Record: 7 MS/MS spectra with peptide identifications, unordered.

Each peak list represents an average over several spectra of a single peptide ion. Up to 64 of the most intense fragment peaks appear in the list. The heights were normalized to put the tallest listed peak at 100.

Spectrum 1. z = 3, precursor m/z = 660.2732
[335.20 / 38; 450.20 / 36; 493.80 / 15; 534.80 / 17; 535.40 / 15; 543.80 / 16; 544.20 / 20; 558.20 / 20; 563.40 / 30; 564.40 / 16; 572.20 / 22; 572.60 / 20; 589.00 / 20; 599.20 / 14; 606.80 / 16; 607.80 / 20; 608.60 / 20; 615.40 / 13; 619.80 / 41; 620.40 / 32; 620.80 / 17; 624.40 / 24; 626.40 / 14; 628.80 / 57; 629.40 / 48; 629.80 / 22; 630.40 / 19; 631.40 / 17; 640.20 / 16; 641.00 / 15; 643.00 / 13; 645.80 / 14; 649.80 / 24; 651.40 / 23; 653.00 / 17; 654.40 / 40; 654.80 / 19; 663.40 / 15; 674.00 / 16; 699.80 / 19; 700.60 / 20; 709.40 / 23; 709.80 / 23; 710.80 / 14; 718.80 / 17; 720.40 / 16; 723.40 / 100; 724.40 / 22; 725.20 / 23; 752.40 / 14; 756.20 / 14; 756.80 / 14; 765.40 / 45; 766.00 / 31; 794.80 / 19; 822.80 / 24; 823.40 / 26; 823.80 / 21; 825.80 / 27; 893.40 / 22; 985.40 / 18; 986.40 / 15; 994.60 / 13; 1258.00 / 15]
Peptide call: GHADSC(cam)EDITGIC(cam)IDC(cam)R, 99%
Matched peaks: 335.20 -> y2, 450.20 -> y3, 723.40 -> y5, 893.40 -> y7, 994.60 -> y8, 985.40 -> b9, 543.80 -> b10 2+, 572.20 -> b11 2+, 628.80 -> b12 2+, 765.40 -> b14 2+, 822.80 -> b15 2+, 534.80 -> b10-H2O 2+, 619.80 -> b12-H2O 2+, 699.80 -> b13-H2O 2+, 563.40 -> y4 or b11-H2O 2+, 654.40 -> precursor-H2O 3+, 724.40 -> y5 isotope

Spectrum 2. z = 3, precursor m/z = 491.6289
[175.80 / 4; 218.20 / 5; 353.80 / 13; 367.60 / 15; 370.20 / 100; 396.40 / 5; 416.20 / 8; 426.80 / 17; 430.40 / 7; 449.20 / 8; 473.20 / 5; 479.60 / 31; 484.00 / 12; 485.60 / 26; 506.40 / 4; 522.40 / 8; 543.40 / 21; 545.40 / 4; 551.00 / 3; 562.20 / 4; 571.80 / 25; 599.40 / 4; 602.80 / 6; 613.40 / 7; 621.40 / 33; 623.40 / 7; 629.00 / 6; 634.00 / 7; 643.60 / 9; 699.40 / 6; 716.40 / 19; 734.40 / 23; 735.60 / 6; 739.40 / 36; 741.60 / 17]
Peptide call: FTSAVDLPVIVLAK, 90%
Matched peaks: 218.20 -> y2, 430.40 -> y4, 543.40 -> y5, 739.40 -> y7, 370.20 -> y7 2+, 426.80 -> y8 2+, 506.40 -> b5, 621.40 -> b6, 734.40 -> b7, 367.60 -> b7 2+, 416.20 -> b8 2+, 522.40 -> b10 2+, 571.80 -> b11 2+, 716.40 -> b7-H2O, 485.60 -> precursor-H2O 3+, 735.60 -> b7 isotope

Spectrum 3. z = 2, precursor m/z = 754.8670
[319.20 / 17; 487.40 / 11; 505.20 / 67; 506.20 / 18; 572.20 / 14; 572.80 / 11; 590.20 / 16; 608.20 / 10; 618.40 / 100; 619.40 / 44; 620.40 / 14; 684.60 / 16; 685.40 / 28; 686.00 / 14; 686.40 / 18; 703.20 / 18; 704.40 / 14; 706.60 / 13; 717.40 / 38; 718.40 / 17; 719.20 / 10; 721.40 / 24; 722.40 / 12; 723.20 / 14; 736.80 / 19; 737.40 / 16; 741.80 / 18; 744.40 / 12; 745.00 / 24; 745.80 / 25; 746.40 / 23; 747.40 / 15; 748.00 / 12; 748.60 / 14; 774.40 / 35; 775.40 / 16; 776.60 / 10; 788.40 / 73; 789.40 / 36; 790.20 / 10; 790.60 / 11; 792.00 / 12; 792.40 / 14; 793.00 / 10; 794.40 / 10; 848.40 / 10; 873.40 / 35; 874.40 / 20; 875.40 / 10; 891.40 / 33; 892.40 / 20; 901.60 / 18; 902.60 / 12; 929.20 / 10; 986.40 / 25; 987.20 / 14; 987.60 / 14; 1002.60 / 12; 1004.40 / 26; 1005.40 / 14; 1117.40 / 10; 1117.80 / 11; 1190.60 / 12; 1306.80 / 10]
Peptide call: EDFDTIAVIWDGK, 99%
Matched peaks: 319.20 -> y3, 505.20 -> y4, 618.40 -> y5, 717.40 -> y6, 788.40 -> y7, 901.60 -> y8, 1002.60 -> y9, 608.20 -> b5, 721.40 -> b6, 792.40 -> b7, 891.40 -> b8, 1004.40 -> b9, 1190.60 -> b10, 590.20 -> b5-H2O, 703.20 -> b6-H2O, 774.40 -> b7-H2O, 873.40 -> b8-H2O, 986.40 -> b9-H2O, 745.80 -> precursor-H2O 2+, 506.20 -> y4 isotope, 619.40 -> y5 isotope, 718.40 -> y6 isotope, 722.40 -> b6 isotope, 775.40 -> b7-H2O isotope, 789.40 -> y7 isotope, 874.40 -> b8-H2O isotope, 892.40 -> b8 isotope, 902.60 -> y8 isotope, 1005.40 -> b9 isotope

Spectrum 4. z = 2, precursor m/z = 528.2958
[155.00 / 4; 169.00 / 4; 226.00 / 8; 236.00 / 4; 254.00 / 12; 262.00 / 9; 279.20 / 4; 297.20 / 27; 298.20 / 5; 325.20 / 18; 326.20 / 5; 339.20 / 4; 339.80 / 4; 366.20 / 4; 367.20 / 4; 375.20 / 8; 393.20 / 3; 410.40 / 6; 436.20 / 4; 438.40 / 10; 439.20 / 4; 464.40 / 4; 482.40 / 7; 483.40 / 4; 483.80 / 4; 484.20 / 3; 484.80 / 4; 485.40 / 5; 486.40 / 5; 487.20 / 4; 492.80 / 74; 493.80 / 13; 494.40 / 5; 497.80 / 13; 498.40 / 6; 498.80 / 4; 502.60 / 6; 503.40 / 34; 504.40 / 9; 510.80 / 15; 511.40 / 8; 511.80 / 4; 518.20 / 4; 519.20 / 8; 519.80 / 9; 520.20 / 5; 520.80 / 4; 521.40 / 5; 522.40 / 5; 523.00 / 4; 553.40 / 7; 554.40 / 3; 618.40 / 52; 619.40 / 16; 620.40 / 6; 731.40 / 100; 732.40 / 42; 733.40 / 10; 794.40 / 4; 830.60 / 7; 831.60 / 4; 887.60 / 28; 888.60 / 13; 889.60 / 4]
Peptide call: APGVLDQISR, 99%
Matched peaks: 262.00 -> y2, 375.20 -> y3, 503.40 -> y4, 618.40 -> y5, 731.40 -> y6, 830.60 -> y7, 887.60 -> y8, 492.80 -> y9 2+, 325.20 -> b4, 438.40 -> b5, 553.40 -> b6, 794.40 -> b8, 485.40 -> y4-H2O, 297.20 -> a4, 519.20 -> precursor-H2O 2+, 439.20 -> b5 isotope, 504.40 -> y4 isotope, 554.40 -> b6 isotope, 619.40 -> y5 isotope, 732.40 -> y6 isotope, 831.60 -> y7 isotope, 888.60 -> y8 isotope

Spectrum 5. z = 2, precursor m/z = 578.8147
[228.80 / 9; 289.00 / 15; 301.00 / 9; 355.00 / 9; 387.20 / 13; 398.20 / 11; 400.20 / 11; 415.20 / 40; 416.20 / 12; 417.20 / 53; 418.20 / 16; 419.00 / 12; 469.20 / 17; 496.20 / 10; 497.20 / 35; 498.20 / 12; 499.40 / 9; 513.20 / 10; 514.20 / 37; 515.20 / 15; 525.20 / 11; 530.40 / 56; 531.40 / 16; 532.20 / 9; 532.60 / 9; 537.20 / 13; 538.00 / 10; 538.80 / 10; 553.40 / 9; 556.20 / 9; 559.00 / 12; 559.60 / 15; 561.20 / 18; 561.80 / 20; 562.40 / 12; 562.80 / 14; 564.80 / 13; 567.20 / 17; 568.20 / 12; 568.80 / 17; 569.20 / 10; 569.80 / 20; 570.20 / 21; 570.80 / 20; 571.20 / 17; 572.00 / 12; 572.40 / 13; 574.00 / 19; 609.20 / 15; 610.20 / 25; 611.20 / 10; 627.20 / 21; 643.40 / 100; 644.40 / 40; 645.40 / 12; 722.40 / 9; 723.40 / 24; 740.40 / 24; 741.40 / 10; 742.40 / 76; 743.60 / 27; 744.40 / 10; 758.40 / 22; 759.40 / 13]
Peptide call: NGGWVLIQNR, 99%
Matched peaks: 417.20 -> y3, 530.40 -> y4, 643.40 -> y5, 742.40 -> y6, 415.20 -> b4, 514.20 -> b5, 740.40 -> b7, 400.20 -> y3-NH3, 398.20 -> b4-NH3, 496.20 -> b5-H2O, 497.20 -> b5-NH3, 722.40 -> b7-H2O, 723.40 -> b7-NH3, 387.20 -> a4, 569.80 -> precursor-H2O 2+, 416.20 -> b4 isotope, 418.20 -> y3 isotope, 498.20 -> b5-NH3 isotope, 515.20 -> b5 isotope, 531.40 -> y4 isotope, 644.40 -> y5 isotope, 741.40 -> b7 isotope, 743.60 -> y6 isotope

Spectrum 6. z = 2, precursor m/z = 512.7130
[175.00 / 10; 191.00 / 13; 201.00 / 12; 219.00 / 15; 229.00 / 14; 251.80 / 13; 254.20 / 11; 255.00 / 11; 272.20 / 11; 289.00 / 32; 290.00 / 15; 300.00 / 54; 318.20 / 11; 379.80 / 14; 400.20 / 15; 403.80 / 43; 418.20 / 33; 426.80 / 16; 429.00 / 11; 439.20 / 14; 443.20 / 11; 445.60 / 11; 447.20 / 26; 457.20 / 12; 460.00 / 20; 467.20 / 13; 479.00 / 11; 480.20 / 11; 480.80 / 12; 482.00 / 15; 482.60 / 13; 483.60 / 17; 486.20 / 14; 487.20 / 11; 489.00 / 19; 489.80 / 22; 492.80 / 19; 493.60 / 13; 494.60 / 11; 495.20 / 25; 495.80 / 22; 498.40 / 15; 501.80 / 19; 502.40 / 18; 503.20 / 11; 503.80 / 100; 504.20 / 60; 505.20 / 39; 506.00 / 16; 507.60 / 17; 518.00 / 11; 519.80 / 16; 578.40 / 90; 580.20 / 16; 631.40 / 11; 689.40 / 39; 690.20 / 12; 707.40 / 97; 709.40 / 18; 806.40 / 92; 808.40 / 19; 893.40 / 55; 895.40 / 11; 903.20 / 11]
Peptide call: MSVEC(cam)ENR, 99%
Matched peaks: 175.00 -> y1, 418.20 -> y3, 578.40 -> y4, 707.40 -> y5, 806.40 -> y6, 403.80 -> y6 2+, 893.40 -> y7, 219.00 -> b2, 318.20 -> b3, 447.20 -> b4, 272.20 -> y2-NH3, 400.20 -> y3-H2O, 201.00 -> b2-H2O, 503.80 -> precursor-H2O 2+

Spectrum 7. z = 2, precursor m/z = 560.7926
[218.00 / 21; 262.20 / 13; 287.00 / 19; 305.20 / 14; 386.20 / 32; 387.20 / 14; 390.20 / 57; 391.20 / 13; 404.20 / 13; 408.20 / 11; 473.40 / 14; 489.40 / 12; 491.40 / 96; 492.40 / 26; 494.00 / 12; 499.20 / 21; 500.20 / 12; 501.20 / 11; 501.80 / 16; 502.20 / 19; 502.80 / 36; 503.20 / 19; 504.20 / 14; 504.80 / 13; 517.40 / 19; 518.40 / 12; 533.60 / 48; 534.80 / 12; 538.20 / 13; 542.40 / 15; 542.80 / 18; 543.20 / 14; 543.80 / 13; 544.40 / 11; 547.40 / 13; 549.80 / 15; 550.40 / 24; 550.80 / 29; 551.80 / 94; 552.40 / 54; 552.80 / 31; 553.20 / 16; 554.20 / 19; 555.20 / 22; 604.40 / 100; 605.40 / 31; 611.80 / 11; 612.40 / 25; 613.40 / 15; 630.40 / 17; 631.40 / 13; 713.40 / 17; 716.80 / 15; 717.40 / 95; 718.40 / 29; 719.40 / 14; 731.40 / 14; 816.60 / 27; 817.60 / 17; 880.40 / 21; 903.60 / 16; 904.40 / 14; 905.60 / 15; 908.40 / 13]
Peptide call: C(cam)GSVLITGASR, 99%
Matched peaks: 262.20 -> y2, 390.20 -> y4, 491.40 -> y5, 604.40 -> y6, 717.40 -> y7, 816.60 -> y8, 903.60 -> y9, 218.00 -> b2, 305.20 -> b3, 404.20 -> b4, 517.40 -> b5, 630.40 -> b6, 731.40 -> b7, 287.00 -> b3-H2O, 386.20 -> b4-H2O, 499.20 -> b5-H2O, 612.40 -> b6-H2O, 713.40 -> b7-H2O, 551.80 -> precursor-H2O 2+, 391.20 -> y4 isotope, 492.40 -> y5 isotope, 605.40 -> y6 isotope, 718.40 -> y7 isotope, 817.60 -> y8 isotope

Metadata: Sample: Danio rerio. Tandem mass spectra were obtained by CID. Fragment tolerance: 0.5 m/z.